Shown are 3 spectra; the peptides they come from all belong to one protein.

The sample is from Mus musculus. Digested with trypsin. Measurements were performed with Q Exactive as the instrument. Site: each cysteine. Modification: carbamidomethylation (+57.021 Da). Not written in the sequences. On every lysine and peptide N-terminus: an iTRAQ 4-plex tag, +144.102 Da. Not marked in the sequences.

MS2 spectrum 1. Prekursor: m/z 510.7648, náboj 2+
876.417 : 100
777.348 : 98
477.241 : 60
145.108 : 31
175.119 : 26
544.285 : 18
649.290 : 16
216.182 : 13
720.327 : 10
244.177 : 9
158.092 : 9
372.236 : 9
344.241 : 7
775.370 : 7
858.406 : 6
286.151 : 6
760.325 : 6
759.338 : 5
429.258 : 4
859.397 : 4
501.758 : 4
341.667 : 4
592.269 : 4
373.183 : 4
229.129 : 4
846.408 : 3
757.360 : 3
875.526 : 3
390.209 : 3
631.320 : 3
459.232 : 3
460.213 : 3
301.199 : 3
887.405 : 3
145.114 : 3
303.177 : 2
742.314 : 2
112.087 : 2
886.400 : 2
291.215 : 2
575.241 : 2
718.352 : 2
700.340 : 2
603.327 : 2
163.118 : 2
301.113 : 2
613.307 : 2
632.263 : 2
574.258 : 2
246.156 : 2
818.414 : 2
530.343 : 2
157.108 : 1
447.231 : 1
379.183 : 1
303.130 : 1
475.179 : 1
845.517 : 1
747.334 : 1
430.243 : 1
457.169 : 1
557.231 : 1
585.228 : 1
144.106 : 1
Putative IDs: {"VGAGDSSGAR": "99%"}
Assigned peaks: 175.119 (y1+); 246.156 (y2+); 303.177 (y3+); 390.209 (y4+); 477.241 (y5+); 592.269 (y6+); 649.290 (y7+); 720.327 (y8+); 777.348 (y9+); 244.177 (b1+); 301.199 (b2+); 372.236 (b3+); 429.258 (b4+); 544.285 (b5+); 631.320 (b6+); 718.352 (b7+); 775.370 (b8+); 846.408 (b9+); 157.108 (y1-H2O+); 158.092 (y1-NH3+); 229.129 (y2-NH3+); 286.151 (y3-NH3+); 373.183 (y4-NH3+); 459.232 (y5-H2O+); 460.213 (y5-NH3+); 574.258 (y6-H2O+); 575.241 (y6-NH3+); 632.263 (y7-NH3+); 759.338 (y9-H2O+); 760.325 (y9-NH3+); 613.307 (b6-H2O+); 700.340 (b7-H2O+); 757.360 (b8-H2O+); 216.182 (a1+); 344.241 (a3+); 818.414 (a9+); 501.758 (precursor-H2O++); 301.113 (int(GAGD)); 303.130 (int(SSGA)); 112.087 (imm. R-NH3); 145.108 (intact tag)

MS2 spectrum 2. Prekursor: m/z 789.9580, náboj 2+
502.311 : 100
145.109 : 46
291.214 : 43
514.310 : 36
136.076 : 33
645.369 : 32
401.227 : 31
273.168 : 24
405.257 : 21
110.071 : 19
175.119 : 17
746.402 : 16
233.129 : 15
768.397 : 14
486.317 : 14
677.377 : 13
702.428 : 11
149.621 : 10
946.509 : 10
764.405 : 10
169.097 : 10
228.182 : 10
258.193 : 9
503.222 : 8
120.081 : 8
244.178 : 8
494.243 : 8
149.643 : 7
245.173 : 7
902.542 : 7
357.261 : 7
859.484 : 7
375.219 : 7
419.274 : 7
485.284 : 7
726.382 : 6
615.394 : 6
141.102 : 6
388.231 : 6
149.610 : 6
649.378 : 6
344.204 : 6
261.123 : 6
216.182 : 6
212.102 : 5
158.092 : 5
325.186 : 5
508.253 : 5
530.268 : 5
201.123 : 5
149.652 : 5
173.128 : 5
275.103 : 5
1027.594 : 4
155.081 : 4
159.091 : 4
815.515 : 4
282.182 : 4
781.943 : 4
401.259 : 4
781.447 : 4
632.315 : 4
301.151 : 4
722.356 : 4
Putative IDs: {"QAGLYSISLPNK": "99%"}
Assigned peaks: 291.214 (y1+); 405.257 (y2+); 502.311 (y3+); 615.394 (y4+); 702.428 (y5+); 815.515 (y6+); 902.542 (y7+); 273.168 (b1+); 344.204 (b2+); 401.227 (b3+); 514.310 (b4+); 677.377 (b5+); 764.405 (b6+); 388.231 (y2-NH3+); 485.284 (y3-NH3+); 645.369 (y11-NH3++); 746.402 (b6-H2O+); 859.484 (b7-H2O+); 946.509 (b8-H2O+); 245.173 (a1+); 486.317 (a4+); 649.378 (a5+); 781.447 (precursor-NH3++); 173.128 (int(SI-CO)); 201.123 (int(SI)); 212.102 (int(PN)); 325.186 (int(LPN)); 136.076 (imm. Y); 145.109 (intact tag); 781.943 (precursor-NH3++ iso1)

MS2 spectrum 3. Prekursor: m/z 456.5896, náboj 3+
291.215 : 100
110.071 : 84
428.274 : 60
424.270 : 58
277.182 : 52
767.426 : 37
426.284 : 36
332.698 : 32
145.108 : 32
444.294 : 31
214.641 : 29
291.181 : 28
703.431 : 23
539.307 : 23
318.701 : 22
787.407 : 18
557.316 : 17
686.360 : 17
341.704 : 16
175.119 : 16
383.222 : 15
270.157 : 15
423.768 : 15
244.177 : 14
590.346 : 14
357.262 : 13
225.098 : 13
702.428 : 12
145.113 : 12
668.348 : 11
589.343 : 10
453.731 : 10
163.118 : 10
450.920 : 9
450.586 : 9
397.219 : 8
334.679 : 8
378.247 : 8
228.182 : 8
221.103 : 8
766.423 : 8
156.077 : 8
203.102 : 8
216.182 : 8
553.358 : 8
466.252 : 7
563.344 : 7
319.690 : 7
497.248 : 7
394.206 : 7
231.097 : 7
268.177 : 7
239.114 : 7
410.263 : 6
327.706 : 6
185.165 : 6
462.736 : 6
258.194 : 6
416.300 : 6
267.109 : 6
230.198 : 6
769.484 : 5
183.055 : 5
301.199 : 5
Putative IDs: {"VLSHTEEHK": "99%"}
Assigned peaks: 291.215 (y1+); 428.274 (y2+); 214.641 (y2++); 557.316 (y3+); 686.360 (y4+); 787.407 (y5+); 394.206 (y5++); 462.736 (y6++); 244.177 (b1+); 357.262 (b2+); 444.294 (b3+); 291.181 (b4++); 341.704 (b5++); 410.263 (y2-H2O+); 539.307 (y3-H2O+); 270.157 (y3-H2O++); 668.348 (y4-H2O+); 334.679 (y4-H2O++); 453.731 (y6-H2O++); 497.248 (y7-H2O++); 426.284 (b3-H2O+); 563.344 (b4-H2O+); 332.698 (b5-H2O++); 397.219 (b6-H2O++); 216.182 (a1+); 416.300 (a3+); 450.586 (precursor-H2O+++); 203.102 (int(TE-CO)); 221.103 (int(HT-H2O)); 225.098 (int(SH)); 231.097 (int(TE)); 239.114 (int(HT)); 267.109 (int(EH)); 110.071 (imm. H); 145.108 (intact tag); 450.920 (precursor-H2O+++ iso1)

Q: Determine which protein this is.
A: Very-long-chain (3R)-3-hydroxyacyl-CoA dehydratase 2 (Hacd2, Q9D3B1).

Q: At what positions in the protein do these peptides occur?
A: VGAGDSSGAR (20-29), QAGLYSISLPNK (196-207), VLSHTEEHK (243-251).

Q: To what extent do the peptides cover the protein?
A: Out of 254 residues, 31; that is 12%.